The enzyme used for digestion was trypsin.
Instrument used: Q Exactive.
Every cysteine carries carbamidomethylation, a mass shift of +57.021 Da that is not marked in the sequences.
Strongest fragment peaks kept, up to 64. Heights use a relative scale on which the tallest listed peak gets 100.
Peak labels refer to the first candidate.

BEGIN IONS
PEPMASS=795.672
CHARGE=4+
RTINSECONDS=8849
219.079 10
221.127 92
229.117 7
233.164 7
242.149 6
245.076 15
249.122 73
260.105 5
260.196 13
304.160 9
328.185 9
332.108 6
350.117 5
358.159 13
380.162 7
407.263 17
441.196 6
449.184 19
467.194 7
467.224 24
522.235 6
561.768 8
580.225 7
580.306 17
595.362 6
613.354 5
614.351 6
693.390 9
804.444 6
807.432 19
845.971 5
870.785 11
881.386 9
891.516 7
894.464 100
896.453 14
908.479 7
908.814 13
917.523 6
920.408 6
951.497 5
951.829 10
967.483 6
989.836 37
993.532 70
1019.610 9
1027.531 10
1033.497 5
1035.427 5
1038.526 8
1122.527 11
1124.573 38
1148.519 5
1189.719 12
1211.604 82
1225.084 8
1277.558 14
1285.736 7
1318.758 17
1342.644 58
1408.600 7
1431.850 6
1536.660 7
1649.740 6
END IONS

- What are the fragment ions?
  y2 260.196; y3 407.263; y7 891.516; y8 1019.610; y10 1189.719; y10^2 595.362; y11 1318.758; y12 1431.850; y14^2 845.971; y22^3 870.785; y23^3 908.479; y24^3 951.497; y25^3 989.836; y26^3 1027.531; b3 328.185; LDE internal 358.159; y23^3 13C 908.814; y24^3 13C 951.829

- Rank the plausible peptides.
  VLDELTMSRSDLEMQIEGLKEELIFLK
Match confidence: high, 99%
Other candidates: none close

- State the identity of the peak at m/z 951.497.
  The peak at m/z 951.497 is y24^3: the last 24 residues (ELTMSRSDLEMQIEGLKEELIFLK), charge 3+.

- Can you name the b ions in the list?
  b3.